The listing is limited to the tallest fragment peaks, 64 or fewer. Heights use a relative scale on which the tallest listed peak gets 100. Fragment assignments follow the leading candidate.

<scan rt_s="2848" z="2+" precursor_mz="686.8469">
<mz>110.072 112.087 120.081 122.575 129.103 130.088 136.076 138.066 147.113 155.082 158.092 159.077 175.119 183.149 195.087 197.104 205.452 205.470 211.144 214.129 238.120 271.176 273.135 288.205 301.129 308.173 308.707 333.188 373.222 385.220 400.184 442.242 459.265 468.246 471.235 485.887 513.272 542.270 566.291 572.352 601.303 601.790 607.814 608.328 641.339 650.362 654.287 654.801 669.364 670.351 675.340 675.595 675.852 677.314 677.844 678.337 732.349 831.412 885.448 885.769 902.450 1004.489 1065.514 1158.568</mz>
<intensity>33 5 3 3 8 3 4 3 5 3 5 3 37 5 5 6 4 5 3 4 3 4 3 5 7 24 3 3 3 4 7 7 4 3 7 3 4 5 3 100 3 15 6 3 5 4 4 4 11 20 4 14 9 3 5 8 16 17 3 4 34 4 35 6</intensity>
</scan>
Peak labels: 110.07 -> H immonium; 112.09 -> R-NH3 immonium; 136.08 -> Y immonium; 158.09 -> y1-NH3; 175.12 -> y1; 195.09 -> internal GH; 273.14 -> internal HY-CO; 301.13 -> internal HY; 308.17 -> b3; 373.22 -> y3; 471.24 -> b4; 542.27 -> b5; 601.30 -> y5; 601.79 -> y10^2; 641.34 -> b6; 677.84 -> precursor-H2O^2; 678.34 -> precursor-NH3^2; 732.35 -> y6; 831.41 -> y7; 902.45 -> y8; 1065.51 -> y9
Proposed peptide: LGHYAVMNNPTR
ID confidence: 99%
Monoisotopic mass: 1371.6718 Da
Backbone bonds with an ion: 8 of 11
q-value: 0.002
Protein's organism: Homo sapiens
Neutral mass: 1371.679 Da
Specificity: one end was not made by the enzyme
Stretches of unproven order: L1-G2, P10-T11

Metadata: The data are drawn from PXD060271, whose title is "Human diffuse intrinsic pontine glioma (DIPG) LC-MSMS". The sample was taken from Homo sapiens. Conditions of this sample: material: cells; extract: anti-Flag immunoprecipitation. Cleavage enzyme: trypsin. Instrument used: Q Exactive HF. Fragmentation used: HCD.